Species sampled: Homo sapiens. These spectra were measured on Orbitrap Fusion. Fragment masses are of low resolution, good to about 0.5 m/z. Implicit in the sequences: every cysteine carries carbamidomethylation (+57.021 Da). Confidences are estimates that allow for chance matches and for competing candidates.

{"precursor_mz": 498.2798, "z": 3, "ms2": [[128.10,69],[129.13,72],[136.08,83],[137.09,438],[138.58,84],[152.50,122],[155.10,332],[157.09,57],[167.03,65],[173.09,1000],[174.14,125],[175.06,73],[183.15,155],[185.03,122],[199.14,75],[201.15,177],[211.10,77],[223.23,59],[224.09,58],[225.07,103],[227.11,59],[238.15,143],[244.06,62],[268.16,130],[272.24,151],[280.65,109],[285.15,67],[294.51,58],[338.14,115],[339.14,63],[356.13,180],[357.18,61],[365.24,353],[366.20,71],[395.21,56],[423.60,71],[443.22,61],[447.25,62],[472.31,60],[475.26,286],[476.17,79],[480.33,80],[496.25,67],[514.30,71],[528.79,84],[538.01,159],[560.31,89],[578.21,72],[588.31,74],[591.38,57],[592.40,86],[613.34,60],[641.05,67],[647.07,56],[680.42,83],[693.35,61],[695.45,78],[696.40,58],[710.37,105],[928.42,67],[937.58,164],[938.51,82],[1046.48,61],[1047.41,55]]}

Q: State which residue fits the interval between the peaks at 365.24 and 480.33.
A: The difference is 115.09, which corresponds to aspartate (D), residue mass 115.03.

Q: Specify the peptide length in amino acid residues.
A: Length: 14 residues.

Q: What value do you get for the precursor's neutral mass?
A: Result 1491.818 Da; calc: (m/z − 1.00728) × 3.

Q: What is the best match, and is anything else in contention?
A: SIAFHSAVSLDPIK(+8.01) 99%

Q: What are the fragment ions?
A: 173.09 a2, 137.09 y1-H2O, 365.24 y3, 155.10 y1, 201.15 b2, 937.58 y9, 538.01 y10++, 183.15 b2-H2O or y3++, 272.24 b3, 268.16 y2, 528.79 y10-H2O++, 680.42 y6, 938.51 y9 isotope, 480.33 y4, 366.20 y3 isotope, 613.34 b12++, 647.07 y12++

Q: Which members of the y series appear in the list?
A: y1, y2, y3, y4, y6, y9, y10 and y12.